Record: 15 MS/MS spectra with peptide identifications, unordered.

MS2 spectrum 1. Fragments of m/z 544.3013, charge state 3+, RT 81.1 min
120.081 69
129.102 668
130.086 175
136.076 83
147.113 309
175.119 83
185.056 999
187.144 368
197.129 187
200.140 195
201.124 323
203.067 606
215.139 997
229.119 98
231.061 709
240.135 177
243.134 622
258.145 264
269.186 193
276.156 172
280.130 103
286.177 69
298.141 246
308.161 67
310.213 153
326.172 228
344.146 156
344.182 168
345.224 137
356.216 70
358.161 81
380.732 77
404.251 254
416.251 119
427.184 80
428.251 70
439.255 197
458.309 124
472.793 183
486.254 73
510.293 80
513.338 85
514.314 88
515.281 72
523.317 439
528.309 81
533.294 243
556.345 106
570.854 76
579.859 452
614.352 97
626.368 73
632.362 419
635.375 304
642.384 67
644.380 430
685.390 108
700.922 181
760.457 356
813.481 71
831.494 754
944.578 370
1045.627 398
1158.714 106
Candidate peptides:
#1 DDLELTLAKVEKEK, confident
Mods: none; Elemental formula: C71H123N17O26; Residues whose order the peaks leave open: none
Explained peaks:
| m/z | ion |
|---|---|
| 129.102 | y1-H2O |
| 130.086 | y1-NH3 |
| 147.113 | y1 |
| 187.144 | internal LT-CO |
| 197.129 | internal LT-H2O |
| 200.140 | internal AK |
| 201.124 | internal DL-CO |
| 203.067 | a2 |
| 215.139 | internal LT |
| 229.119 | internal DL |
| 231.061 | b2 |
| 243.134 | internal LE |
| 258.145 | y2-H2O |
| 276.156 | y2 |
| 286.177 | internal TLA |
| 326.172 | internal ELT-H2O |
| 344.146 | b3 |
| 344.182 | internal ELT |
| 356.216 | internal LEL |
| 358.161 | internal DLE |
| 380.732 | y6++ |
| 404.251 | y3 |
| 416.251 | y7++ |
| 428.251 | internal AKVE |
| 472.793 | y8++ |
| 486.254 | internal VEKE |
| 514.314 | y9-H2O++ |
| 515.281 | y4-H2O |
| 523.317 | y9++ |
| 533.294 | y4 |
| 570.854 | y10-H2O++ |
| 579.859 | y10++ |
| 614.352 | y5-H2O |
| 632.362 | y5 |
| 635.375 | y11-H2O++ |
| 644.380 | y11++ |
| 700.922 | y12++ |
| 760.457 | y6 |
| 813.481 | y7-H2O |
| 831.494 | y7 |
| 944.578 | y8 |
| 1045.627 | y9 |
| 1158.714 | y10 |

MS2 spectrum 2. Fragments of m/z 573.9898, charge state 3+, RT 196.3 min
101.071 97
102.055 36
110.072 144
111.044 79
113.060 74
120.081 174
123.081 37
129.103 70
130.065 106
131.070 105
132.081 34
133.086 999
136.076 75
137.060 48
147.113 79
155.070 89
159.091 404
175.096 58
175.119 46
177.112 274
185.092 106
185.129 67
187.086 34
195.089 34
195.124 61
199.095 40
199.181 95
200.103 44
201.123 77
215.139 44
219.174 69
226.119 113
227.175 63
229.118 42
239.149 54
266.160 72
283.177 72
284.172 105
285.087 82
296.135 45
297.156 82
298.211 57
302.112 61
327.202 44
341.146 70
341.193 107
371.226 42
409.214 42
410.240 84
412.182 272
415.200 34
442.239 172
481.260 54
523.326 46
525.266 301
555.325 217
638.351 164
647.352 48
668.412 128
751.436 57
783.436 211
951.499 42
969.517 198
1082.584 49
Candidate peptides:
#1 DPQAIIIWDILTGHK, confident
Mods: none; Elemental formula: C80H126N20O22; Residues whose order the peaks leave open: D1-Q3
Explained peaks:
| m/z | ion |
|---|---|
| 101.071 | immonium Q |
| 110.072 | immonium H |
| 129.103 | y1-H2O |
| 147.113 | y1 |
| 159.091 | immonium W |
| 185.092 | a2 |
| 185.129 | internal AI |
| 195.089 | internal GH |
| 199.181 | internal II-CO |
| 200.103 | internal QA |
| 201.123 | internal DI-CO |
| 215.139 | internal LT |
| 226.119 | internal PQ |
| 227.175 | internal II |
| 229.118 | internal DI |
| 266.160 | y2-H2O |
| 284.172 | y2 |
| 296.135 | internal TGH |
| 297.156 | internal PQA |
| 298.211 | internal AII |
| 302.112 | internal WD |
| 341.146 | b3 |
| 341.193 | y3 |
| 410.240 | internal PQAI |
| 412.182 | b4 |
| 415.200 | internal IWD |
| 442.239 | y4 |
| 523.326 | internal PQAII |
| 525.266 | b5 |
| 555.325 | y5 |
| 638.351 | b6 |
| 668.412 | y6 |
| 751.436 | b7 |
| 783.436 | y7 |
| 951.499 | y8-H2O |
| 969.517 | y8 |

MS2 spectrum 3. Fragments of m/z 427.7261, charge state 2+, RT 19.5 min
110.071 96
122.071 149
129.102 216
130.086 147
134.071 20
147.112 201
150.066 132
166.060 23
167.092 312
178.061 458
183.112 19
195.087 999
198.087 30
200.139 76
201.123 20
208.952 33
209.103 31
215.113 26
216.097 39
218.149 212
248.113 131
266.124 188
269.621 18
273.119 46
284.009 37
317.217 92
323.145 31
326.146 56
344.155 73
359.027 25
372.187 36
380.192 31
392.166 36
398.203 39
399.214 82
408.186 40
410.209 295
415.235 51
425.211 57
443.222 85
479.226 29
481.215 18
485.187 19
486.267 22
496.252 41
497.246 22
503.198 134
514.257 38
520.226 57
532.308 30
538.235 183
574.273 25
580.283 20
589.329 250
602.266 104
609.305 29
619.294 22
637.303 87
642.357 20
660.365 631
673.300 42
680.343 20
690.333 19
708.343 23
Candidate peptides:
#1 GHAGSQVAK, confident
Mods: none; Elemental formula: C35H59N13O12; Residues whose order the peaks leave open: S5-Q6
Explained peaks:
| m/z | ion |
|---|---|
| 110.071 | immonium H |
| 129.102 | y1-H2O |
| 130.086 | y1-NH3 |
| 147.112 | y1 |
| 167.092 | a2 |
| 195.087 | b2 |
| 198.087 | internal SQ-H2O |
| 200.139 | y2-H2O |
| 201.123 | y2-NH3 |
| 209.103 | internal HA |
| 216.097 | internal SQ |
| 218.149 | y2 |
| 248.113 | b3-H2O |
| 266.124 | b3 |
| 269.621 | b6++ |
| 273.119 | internal GSQ |
| 317.217 | y3 |
| 323.145 | b4 |
| 344.155 | internal AGSQ |
| 372.187 | internal GSQV |
| 392.166 | b5-H2O |
| 399.214 | y8++ |
| 520.226 | b6-H2O |
| 532.308 | y5 |
| 538.235 | b6 |
| 589.329 | y6 |
| 609.305 | a7 |
| 619.294 | b7-H2O |
| 637.303 | b7 |
| 642.357 | y7-H2O |
| 660.365 | y7 |
| 680.343 | a8 |
| 690.333 | b8-H2O |
| 708.343 | b8 |

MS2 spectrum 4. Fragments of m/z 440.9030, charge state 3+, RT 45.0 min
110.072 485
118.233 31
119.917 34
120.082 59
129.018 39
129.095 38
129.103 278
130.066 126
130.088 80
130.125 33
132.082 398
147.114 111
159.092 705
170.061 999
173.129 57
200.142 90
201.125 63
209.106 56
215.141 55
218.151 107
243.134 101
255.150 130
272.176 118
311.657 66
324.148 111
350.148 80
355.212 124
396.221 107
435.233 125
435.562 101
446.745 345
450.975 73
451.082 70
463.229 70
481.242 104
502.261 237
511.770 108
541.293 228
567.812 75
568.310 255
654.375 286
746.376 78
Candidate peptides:
#1 WLETHIWHAK, confident
Mods: none; Elemental formula: C64H89N17O14; Residues whose order the peaks leave open: L2-E3
Explained peaks:
| m/z | ion |
|---|---|
| 110.072 | immonium H |
| 129.103 | y1-H2O |
| 130.088 | y1-NH3 |
| 147.114 | y1 |
| 159.092 | immonium W |
| 200.142 | y2-H2O |
| 201.125 | y2-NH3 |
| 209.106 | internal HA |
| 215.141 | internal LE-CO |
| 218.151 | y2 |
| 243.134 | internal LE |
| 272.176 | a2 |
| 324.148 | internal WH |
| 355.212 | y3 |
| 396.221 | y6++ |
| 446.745 | y7++ |
| 481.242 | internal LETH |
| 502.261 | y8-H2O++ |
| 541.293 | y4 |
| 567.812 | y9++ |
| 654.375 | y5 |

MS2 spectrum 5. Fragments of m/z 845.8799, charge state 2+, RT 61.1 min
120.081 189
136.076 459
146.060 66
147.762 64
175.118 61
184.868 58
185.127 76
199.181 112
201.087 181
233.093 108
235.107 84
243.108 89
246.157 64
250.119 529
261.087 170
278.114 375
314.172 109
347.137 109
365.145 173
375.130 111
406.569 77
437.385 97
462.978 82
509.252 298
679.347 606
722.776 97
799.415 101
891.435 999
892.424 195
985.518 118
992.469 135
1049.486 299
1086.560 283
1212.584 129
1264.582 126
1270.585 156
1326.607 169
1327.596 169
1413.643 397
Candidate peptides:
#1 NYSGGYGTPDGLGGYGR, confident
Mods: none; Elemental formula: C73H103N21O26; Residues whose order the peaks leave open: N1-Y2, P9-D10, G11-L12, G13-G16
Explained peaks:
| m/z | ion |
|---|---|
| 136.076 | immonium Y |
| 175.118 | y1 |
| 250.119 | a2 |
| 261.087 | b2-NH3 |
| 278.114 | b2 |
| 347.137 | b3-H2O |
| 365.145 | b3 |
| 509.252 | y5 |
| 679.347 | y7 |
| 891.435 | y9 |
| 992.469 | y10 |
| 1049.486 | y11 |
| 1212.584 | y12 |
| 1326.607 | y14 |
| 1413.643 | y15 |

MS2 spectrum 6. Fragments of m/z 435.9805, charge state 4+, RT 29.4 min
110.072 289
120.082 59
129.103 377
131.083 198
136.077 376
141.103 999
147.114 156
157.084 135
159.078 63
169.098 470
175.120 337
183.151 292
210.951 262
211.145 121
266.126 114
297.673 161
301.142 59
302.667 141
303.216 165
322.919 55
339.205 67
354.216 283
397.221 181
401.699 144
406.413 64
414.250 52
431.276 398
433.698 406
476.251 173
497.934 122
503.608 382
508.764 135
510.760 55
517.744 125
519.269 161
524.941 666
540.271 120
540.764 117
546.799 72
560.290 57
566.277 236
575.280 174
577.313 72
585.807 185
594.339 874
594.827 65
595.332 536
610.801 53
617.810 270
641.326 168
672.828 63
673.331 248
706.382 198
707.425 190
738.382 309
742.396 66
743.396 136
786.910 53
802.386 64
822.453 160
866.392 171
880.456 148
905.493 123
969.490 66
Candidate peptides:
#1 PAPLQHQM[+15.9949]DIYQKR, confident
Mods: oxidation on M8; Elemental formula: C76H121N23O22S; Residues whose order the peaks leave open: P1-A2, L4-Q5, H6-Q7
Explained peaks:
| m/z | ion |
|---|---|
| 110.072 | immonium H |
| 136.077 | immonium Y |
| 141.103 | a2 |
| 169.098 | b2 |
| 175.120 | y1 |
| 183.151 | internal PL-CO |
| 211.145 | internal PL |
| 266.126 | internal QH |
| 297.673 | y4++ |
| 303.216 | y2 |
| 339.205 | internal PLQ |
| 354.216 | y5++ |
| 414.250 | y3-NH3 |
| 431.276 | y3 |
| 517.744 | b9++ |
| 524.941 | y12+++ |
| 540.271 | y8-H2O++ |
| 540.764 | y8-NH3++ |
| 577.313 | y4-NH3 |
| 585.807 | y9-CH4SO++ |
| 594.339 | y4 |
| 617.810 | y9++ |
| 672.828 | y10-H2O++ |
| 673.331 | y10-NH3++ |
| 706.382 | y11-CH4SO++ |
| 707.425 | y5 |
| 738.382 | y11++ |
| 786.910 | y12++ |
| 822.453 | y6 |
| 905.493 | y7-CH4SO |
| 969.490 | y7 |

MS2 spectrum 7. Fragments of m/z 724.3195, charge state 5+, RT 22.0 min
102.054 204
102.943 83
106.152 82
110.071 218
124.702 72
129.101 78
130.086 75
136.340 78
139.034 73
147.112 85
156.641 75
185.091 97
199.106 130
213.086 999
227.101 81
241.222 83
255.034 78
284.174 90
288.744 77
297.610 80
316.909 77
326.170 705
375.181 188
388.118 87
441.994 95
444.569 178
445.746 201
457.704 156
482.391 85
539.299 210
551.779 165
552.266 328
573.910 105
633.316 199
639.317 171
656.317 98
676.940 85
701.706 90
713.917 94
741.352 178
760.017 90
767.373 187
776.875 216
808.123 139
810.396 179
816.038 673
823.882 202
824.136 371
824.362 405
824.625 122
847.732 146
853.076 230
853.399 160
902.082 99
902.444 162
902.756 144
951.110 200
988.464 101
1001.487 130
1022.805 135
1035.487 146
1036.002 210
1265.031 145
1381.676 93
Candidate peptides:
#1 PDIPESQM[+15.9949]EEPAAHDTEATATDYHTTSHPGTHK, fairly confident
Mods: oxidation on M8; Elemental formula: C151H225N43O59S; Residues whose order the peaks leave open: P1-D2, P4-E5, P11-A12, A13-H14, D15-T19, T21-D22, H24-H28, P29-T31
Explained peaks:
| m/z | ion |
|---|---|
| 102.054 | immonium E |
| 110.071 | immonium H |
| 130.086 | y1-NH3 |
| 147.112 | y1 |
| 185.091 | a2 |
| 213.086 | b2 |
| 284.174 | y2 |
| 326.170 | b3 |
| 539.299 | y5 |
| 551.779 | y10++ |
| 552.266 | b5 |
| 633.316 | y11++ |
| 639.317 | b6 |
| 741.352 | y13++ |
| 760.017 | y21+++ |
| 767.373 | b7 |
| 776.875 | y14++ |
| 816.038 | y23+++ |
| 902.082 | y25+++ |
| 1022.805 | y28+++ |
| 1035.487 | y19++ |

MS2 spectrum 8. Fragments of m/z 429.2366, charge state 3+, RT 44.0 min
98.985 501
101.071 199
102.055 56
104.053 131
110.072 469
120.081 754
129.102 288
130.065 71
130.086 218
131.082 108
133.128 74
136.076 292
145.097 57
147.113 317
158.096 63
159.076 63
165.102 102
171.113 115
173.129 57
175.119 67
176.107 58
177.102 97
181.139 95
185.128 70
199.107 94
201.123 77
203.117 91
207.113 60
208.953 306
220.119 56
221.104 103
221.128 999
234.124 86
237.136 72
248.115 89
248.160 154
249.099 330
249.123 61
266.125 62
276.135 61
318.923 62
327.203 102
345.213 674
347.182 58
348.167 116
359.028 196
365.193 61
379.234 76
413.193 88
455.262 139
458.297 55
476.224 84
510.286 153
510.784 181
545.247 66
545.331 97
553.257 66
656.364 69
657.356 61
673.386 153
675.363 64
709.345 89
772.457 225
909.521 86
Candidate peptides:
#1 TFQHVQSLPTK, confident
Mods: none; Elemental formula: C58H92N16O17; Residues whose order the peaks leave open: T1-F2
Explained peaks:
| m/z | ion |
|---|---|
| 101.071 | immonium Q |
| 110.072 | immonium H |
| 120.081 | immonium F |
| 129.102 | y1-H2O |
| 130.086 | y1-NH3 |
| 147.113 | y1 |
| 171.113 | internal PT-CO |
| 173.129 | internal SL-CO |
| 199.107 | internal PT |
| 201.123 | internal SL |
| 221.128 | a2 |
| 237.136 | internal HV |
| 248.160 | y2 |
| 249.123 | b2 |
| 266.125 | internal QH |
| 276.135 | internal FQ |
| 327.203 | y3-H2O |
| 345.213 | y3 |
| 365.193 | internal QHV |
| 413.193 | internal FQH |
| 455.262 | y8++ |
| 458.297 | y4 |
| 510.286 | y9-H2O++ |
| 510.784 | y9-H2O++ isotope |
| 545.331 | y5 |
| 656.364 | y6-NH3 |
| 673.386 | y6 |
| 772.457 | y7 |
| 909.521 | y8 |

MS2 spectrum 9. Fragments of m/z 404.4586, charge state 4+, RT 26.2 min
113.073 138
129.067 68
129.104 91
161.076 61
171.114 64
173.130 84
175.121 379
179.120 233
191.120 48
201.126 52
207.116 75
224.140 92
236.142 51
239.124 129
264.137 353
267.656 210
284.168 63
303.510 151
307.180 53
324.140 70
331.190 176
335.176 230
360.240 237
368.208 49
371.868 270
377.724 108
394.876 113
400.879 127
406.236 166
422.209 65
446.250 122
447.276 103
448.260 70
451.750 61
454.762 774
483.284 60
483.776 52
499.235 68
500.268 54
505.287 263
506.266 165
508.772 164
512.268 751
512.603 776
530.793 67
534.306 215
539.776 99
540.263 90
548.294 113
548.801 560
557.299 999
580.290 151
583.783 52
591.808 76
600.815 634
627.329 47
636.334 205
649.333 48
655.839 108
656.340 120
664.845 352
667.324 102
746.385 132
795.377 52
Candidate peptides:
#1 [+42.0106]-MLGASPNRPDSSGKR, confident
Mods: acetylation on the N-terminus; Elemental formula: C65H111N23O23S; Residues whose order the peaks leave open: M1-L2, G13-K14
Explained peaks:
| m/z | ion |
|---|---|
| 175.121 | y1 |
| 224.140 | y4++ |
| 267.656 | y5++ |
| 360.240 | y3 |
| 368.208 | internal PNR |
| 371.868 | y10+++ |
| 400.879 | y11+++ |
| 447.276 | y4 |
| 451.750 | y8++ |
| 508.772 | y9++ |
| 534.306 | y5 |
| 548.294 | y10-H2O++ |
| 557.299 | y10++ |
| 580.290 | internal PNRPD |
| 591.808 | y11-H2O++ |
| 600.815 | y11++ |
| 627.329 | y12-H2O++ |
| 636.334 | y12++ |
| 649.333 | y6 |
| 655.839 | y13-H2O++ |
| 656.340 | y13-H2O++ isotope |
| 664.845 | y13++ |
| 667.324 | internal PNRPDS |
| 746.385 | y7 |

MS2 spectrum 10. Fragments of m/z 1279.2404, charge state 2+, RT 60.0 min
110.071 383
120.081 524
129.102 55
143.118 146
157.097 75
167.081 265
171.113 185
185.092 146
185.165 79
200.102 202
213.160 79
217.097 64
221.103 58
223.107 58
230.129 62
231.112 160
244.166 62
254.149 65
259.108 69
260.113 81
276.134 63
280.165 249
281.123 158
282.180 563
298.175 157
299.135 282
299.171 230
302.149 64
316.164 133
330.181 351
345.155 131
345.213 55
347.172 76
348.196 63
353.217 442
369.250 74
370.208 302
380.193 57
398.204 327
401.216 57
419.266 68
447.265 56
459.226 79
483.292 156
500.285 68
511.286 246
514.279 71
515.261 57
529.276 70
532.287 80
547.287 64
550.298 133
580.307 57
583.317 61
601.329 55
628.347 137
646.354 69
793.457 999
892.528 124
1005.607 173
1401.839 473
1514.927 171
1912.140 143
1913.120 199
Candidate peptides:
#1 VAQFSLPSNVLPSLVLVPLHTTPK, fairly confident
Mods: none; Elemental formula: C120H197N29O32; Residues whose order the peaks leave open: V1-A2, F4-L6, P7-V10, P12-V15, P18-L19, H20-T21, P23-K24
Explained peaks:
| m/z | ion |
|---|---|
| 110.071 | immonium H |
| 120.081 | immonium F |
| 129.102 | y1-H2O |
| 143.118 | a2 |
| 171.113 | b2 |
| 244.166 | y2 |
| 280.165 | internal SLP-H2O |
| 281.123 | internal PSN-H2O |
| 298.175 | internal SLP |
| 299.135 | internal PSN |
| 299.171 | b3 |
| 345.213 | y3 |
| 347.172 | internal AQF |
| 398.204 | internal PSNV |
| 511.286 | internal PSNVL |
| 515.261 | b5-H2O |
| 550.298 | internal PLHTT |
| 583.317 | y5 |
| 628.347 | b6-H2O |
| 646.354 | b6 |
| 793.457 | y7 |
| 892.528 | y8 |
| 1005.607 | y9 |
| 1401.839 | y13 |
| 1514.927 | y14 |
| 1912.140 | y18 |

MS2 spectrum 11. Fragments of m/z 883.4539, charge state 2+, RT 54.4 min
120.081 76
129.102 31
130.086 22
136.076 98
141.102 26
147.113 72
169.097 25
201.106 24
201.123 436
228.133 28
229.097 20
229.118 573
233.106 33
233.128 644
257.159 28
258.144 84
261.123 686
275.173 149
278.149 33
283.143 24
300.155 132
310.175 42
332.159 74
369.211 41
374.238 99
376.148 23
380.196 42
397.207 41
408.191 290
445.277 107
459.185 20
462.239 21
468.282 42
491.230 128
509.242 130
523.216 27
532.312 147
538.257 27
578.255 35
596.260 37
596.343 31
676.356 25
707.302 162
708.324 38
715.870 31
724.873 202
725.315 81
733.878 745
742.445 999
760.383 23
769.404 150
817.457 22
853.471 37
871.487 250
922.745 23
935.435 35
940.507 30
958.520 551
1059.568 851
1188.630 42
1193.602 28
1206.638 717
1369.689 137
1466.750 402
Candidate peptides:
#1 DLAPYFTSEPLSAVQK, confident
Mods: none; Elemental formula: C81H124N18O26; Residues whose order the peaks leave open: D1-L2, P10-L11
Explained peaks:
| m/z | ion |
|---|---|
| 120.081 | immonium F |
| 129.102 | y1-H2O |
| 130.086 | y1-NH3 |
| 136.076 | immonium Y |
| 141.102 | internal AP-CO |
| 147.113 | y1 |
| 169.097 | internal AP |
| 201.123 | a2 |
| 228.133 | internal VQ |
| 229.118 | b2 |
| 233.128 | internal PY-CO |
| 257.159 | y2-H2O |
| 258.144 | y2-NH3 |
| 261.123 | internal PY |
| 275.173 | y2 |
| 300.155 | b3 |
| 332.159 | internal APY |
| 369.211 | a4 |
| 374.238 | y3 |
| 397.207 | b4 |
| 408.191 | internal PYF |
| 445.277 | y4 |
| 468.282 | internal PLSAV |
| 509.242 | internal PYFT |
| 532.312 | y5 |
| 596.343 | internal PLSAVQ |
| 724.873 | y13-H2O++ |
| 725.315 | internal PYFTSE |
| 733.878 | y13++ |
| 742.445 | y7 |
| 769.404 | y14++ |
| 853.471 | y8-H2O |
| 871.487 | y8 |
| 940.507 | y9-H2O |
| 958.520 | y9 |
| 1059.568 | y10 |
| 1188.630 | y11-H2O |
| 1206.638 | y11 |
| 1369.689 | y12 |
| 1466.750 | y13 |

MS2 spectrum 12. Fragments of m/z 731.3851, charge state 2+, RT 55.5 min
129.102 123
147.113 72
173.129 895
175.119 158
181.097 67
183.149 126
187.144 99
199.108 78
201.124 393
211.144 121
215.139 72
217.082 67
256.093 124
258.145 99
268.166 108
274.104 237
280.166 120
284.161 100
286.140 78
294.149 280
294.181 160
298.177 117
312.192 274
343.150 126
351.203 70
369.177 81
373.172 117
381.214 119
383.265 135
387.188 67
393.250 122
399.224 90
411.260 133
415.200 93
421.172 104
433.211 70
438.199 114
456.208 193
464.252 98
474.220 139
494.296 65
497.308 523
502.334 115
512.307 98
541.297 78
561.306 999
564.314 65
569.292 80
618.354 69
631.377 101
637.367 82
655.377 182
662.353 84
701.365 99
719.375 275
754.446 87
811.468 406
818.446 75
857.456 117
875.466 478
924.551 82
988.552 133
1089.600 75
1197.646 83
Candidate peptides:
#1 SLGDTIGVGTPGIM[+15.9949]K, confident
Mods: oxidation on M14; Elemental formula: C62H108N16O22S; Residues whose order the peaks leave open: S1-L2, G12-I13
Explained peaks:
| m/z | ion |
|---|---|
| 129.102 | y1-H2O |
| 147.113 | y1 |
| 173.129 | a2 |
| 181.097 | internal TP-H2O |
| 187.144 | internal TI-CO |
| 199.108 | internal TP |
| 201.124 | b2 |
| 215.139 | internal TI |
| 217.082 | internal DT |
| 256.093 | internal GDT-H2O |
| 258.145 | b3 |
| 268.166 | internal PGI |
| 274.104 | internal GDT |
| 286.140 | internal LGD |
| 294.149 | y2 |
| 373.172 | b4 |
| 387.188 | internal LGDT |
| 415.200 | internal PGIM[+15.9949] |
| 456.208 | b5-H2O |
| 464.252 | y4 |
| 474.220 | b5 |
| 497.308 | y5-CH4SO |
| 561.306 | y5 |
| 569.292 | b6-H2O |
| 655.377 | y7-CH4SO |
| 662.353 | y6 |
| 701.365 | y7-H2O |
| 719.375 | y7 |
| 754.446 | y8-CH4SO |
| 811.468 | y9-CH4SO |
| 818.446 | y8 |
| 857.456 | y9-H2O |
| 875.466 | y9 |
| 924.551 | y10-CH4SO |
| 988.552 | y10 |
| 1089.600 | y11 |
| 1197.646 | y13-CH4SO |

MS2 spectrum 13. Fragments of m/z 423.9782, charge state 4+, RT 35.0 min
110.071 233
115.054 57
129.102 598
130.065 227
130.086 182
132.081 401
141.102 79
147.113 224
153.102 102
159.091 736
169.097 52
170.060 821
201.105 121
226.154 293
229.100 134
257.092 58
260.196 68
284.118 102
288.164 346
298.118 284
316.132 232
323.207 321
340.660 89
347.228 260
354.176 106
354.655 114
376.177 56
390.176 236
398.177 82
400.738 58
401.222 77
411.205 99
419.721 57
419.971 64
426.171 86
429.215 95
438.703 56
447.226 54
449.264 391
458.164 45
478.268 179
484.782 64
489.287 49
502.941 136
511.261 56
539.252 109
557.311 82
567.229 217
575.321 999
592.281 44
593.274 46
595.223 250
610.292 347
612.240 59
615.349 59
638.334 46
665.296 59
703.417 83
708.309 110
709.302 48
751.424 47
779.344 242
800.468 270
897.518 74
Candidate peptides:
#1 WSSNHLAPPKPMSLK, confident
Mods: none; Elemental formula: C77H121N21O20S; Residues whose order the peaks leave open: S2-L6
Explained peaks:
| m/z | ion |
|---|---|
| 110.071 | immonium H |
| 129.102 | y1-H2O |
| 130.086 | y1-NH3 |
| 141.102 | internal AP-CO |
| 147.113 | y1 |
| 159.091 | immonium W |
| 169.097 | internal AP |
| 201.105 | internal PM-CO |
| 226.154 | internal PK |
| 229.100 | internal PM |
| 260.196 | y2 |
| 288.164 | y5++ |
| 298.118 | b5-NH3++ |
| 316.132 | internal PMS |
| 323.207 | internal PPK |
| 347.228 | y3 |
| 354.655 | b6-NH3++ |
| 390.176 | b7-NH3++ |
| 400.738 | y7++ |
| 419.721 | parent-NH3++++ |
| 419.971 | parent-NH3++++ isotope |
| 426.171 | internal SSNH |
| 429.215 | internal PMSL |
| 438.703 | b8-NH3++ |
| 449.264 | y8++ |
| 458.164 | b4-NH3 |
| 478.268 | y4 |
| 484.782 | y9++ |
| 502.941 | y14+++ |
| 557.311 | y5-H2O |
| 575.321 | y5 |
| 595.223 | b5-NH3 |
| 638.334 | internal PPKPMS |
| 703.417 | y6 |
| 708.309 | b6-NH3 |
| 779.344 | b7-NH3 |
| 800.468 | y7 |
| 897.518 | y8 |

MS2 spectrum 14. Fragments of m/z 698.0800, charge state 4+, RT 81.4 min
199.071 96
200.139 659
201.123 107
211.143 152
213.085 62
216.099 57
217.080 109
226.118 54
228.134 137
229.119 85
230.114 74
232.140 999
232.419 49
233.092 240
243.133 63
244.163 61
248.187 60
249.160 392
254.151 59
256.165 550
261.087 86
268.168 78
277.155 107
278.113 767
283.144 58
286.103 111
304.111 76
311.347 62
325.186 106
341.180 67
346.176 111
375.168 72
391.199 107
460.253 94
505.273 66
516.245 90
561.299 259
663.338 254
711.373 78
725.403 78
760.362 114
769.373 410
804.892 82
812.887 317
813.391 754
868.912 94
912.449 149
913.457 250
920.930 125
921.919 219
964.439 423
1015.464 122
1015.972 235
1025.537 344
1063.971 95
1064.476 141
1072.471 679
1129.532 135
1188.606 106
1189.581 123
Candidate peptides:
#1 AAIYNIDTSSESPDHYLVDHTLDGR, confident
Mods: none; Elemental formula: C120H181N33O44; Residues whose order the peaks leave open: A1-I3, Y4-I6, D7-T8, S10-E11, P13-D14, D19-H20, L22-D23, G24-R25
Explained peaks:
| m/z | ion |
|---|---|
| 199.071 | internal DT-H2O |
| 200.139 | internal NI-CO |
| 201.123 | internal ID-CO |
| 213.085 | internal PD |
| 217.080 | internal DT |
| 228.134 | internal NI |
| 229.119 | internal ID |
| 232.140 | y2 |
| 249.160 | internal IY-CO |
| 256.165 | b3 |
| 277.155 | internal IY |
| 278.113 | internal YN |
| 286.103 | internal DTS-H2O |
| 304.111 | internal DTS |
| 391.199 | internal IYN |
| 460.253 | y4 |
| 516.245 | b5-NH3 |
| 561.299 | y5 |
| 663.338 | y11++ |
| 760.362 | y13-H2O++ |
| 769.373 | y13++ |
| 812.887 | y14++ |
| 813.391 | y7 |
| 868.912 | y15-NH3++ |
| 912.449 | y8 |
| 920.930 | y16++ |
| 964.439 | y17++ |
| 1025.537 | y9 |
| 1063.971 | y19-NH3++ |
| 1064.476 | y19-NH3++ isotope |
| 1072.471 | y19++ |
| 1188.606 | y10 |

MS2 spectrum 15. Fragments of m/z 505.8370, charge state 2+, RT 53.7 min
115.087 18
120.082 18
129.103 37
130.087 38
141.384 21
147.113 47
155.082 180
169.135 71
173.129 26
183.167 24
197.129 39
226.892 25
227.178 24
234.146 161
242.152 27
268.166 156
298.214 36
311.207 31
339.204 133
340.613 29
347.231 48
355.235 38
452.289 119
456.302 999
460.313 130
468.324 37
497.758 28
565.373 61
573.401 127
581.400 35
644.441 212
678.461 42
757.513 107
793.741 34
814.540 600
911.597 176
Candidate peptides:
#1 VPGLAILLSK, confident
Mods: none; Elemental formula: C48H87N11O12; Residues whose order the peaks leave open: G3-L4
Explained peaks:
| m/z | ion |
|---|---|
| 129.103 | y1-H2O |
| 130.087 | y1-NH3 |
| 147.113 | y1 |
| 155.082 | internal PG |
| 169.135 | a2 |
| 197.129 | b2 |
| 227.178 | internal IL |
| 234.146 | y2 |
| 242.152 | internal GLA |
| 268.166 | internal PGL |
| 298.214 | internal LAI |
| 339.204 | internal PGLA |
| 347.231 | y3 |
| 355.235 | internal GLAI |
| 452.289 | internal PGLAI |
| 456.302 | y9++ |
| 460.313 | y4 |
| 565.373 | internal PGLAIL |
| 573.401 | y5 |
| 644.441 | y6 |
| 814.540 | y8 |
| 911.597 | y9 |

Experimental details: Biological source: Homo sapiens. The data were collected using HCD fragmentation.